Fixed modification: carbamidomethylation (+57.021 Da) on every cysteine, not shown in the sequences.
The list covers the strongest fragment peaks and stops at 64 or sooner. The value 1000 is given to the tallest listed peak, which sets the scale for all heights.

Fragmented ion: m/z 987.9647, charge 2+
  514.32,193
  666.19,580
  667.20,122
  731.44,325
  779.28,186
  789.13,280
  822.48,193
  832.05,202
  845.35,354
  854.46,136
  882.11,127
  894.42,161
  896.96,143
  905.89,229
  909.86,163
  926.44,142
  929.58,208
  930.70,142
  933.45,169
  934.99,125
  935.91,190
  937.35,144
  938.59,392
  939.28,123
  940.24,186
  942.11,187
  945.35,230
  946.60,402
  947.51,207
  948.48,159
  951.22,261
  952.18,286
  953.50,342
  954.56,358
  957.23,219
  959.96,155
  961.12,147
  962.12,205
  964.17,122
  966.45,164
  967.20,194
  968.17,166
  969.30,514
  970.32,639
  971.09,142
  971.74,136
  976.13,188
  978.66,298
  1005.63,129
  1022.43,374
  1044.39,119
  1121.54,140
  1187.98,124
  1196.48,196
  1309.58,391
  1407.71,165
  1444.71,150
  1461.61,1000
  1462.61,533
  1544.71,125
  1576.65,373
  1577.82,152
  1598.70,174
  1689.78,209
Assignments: 514.32 = b4; 666.19 = y6; 667.20 = y6 iso1; 731.44 = y13++; 779.28 = y7; 845.35 = y15++; 854.46 = b7; 938.59 = y16++; 953.50 = b8; 1022.43 = y9; 1121.54 = y10; 1196.48 = b10; 1309.58 = b11; 1461.61 = y13; 1462.61 = y13 iso1; 1576.65 = y14; 1577.82 = y14 iso1; 1598.70 = b14; 1689.78 = y15
First choice: VWLDPNEVNEISMAN(+0.98)SR
Conf.: strong
Chemical formula: C84H131N23O30S
Precursor mass error: -0.2 ppm
Intensity explained: 40%
Stretches of unproven order: P5-E7, N9-E10, S12-A14, N15-R17

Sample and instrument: Proteins were cut into peptides with trypsin. MS/MS fragmentation: CID. Expect fragment mass errors of up to 0.5 m/z.